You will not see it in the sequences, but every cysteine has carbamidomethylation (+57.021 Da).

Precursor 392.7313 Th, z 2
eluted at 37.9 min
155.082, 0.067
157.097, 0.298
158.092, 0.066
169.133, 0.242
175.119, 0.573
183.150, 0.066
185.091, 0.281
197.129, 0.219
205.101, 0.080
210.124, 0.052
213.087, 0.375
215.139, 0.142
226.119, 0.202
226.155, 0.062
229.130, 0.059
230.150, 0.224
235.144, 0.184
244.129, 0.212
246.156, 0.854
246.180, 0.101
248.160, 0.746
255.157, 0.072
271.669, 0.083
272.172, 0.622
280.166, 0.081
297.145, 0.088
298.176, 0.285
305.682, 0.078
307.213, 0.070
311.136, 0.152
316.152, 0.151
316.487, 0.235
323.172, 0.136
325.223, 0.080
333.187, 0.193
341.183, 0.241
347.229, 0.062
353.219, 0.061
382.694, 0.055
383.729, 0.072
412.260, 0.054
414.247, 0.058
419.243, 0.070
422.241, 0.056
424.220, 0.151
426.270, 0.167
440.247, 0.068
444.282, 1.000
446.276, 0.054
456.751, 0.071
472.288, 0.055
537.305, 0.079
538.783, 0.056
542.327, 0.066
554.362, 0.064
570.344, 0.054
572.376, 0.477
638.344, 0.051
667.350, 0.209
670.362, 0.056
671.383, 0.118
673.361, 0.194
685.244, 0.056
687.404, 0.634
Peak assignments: 185.091 (a2), 213.087 (b2), 230.150 (y2-H2O), 248.160 (y2), 280.166 (internal-PVT-H2O), 298.176 (internal-PVT), 323.172 (b3-H2O), 325.223 (internal-KPV), 341.183 (b3), 347.229 (y3), 383.729 (precursor-H2O++), 426.270 (y4-H2O), 440.247 (internal-DKPV), 444.282 (y4), 537.305 (b5), 554.362 (y5-H2O), 572.376 (y5), 687.404 (y6)
Interpretation: PDKPVTK, 0.99
Mods: none | Formula: C35H61N9O11 | Monoisotopic mass: 783.4491 Da | Share of listed intensity explained: 43% | Backbone bonds with an ion: 5 of 6 | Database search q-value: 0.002 | Peptide ends: one end was not made by the enzyme

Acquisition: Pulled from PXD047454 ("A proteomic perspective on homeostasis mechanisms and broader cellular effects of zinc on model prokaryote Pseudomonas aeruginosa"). Derived from Pseudomonas aeruginosa PAO1. Enzyme used for proteolysis: trypsin. The instrument was Q Exactive.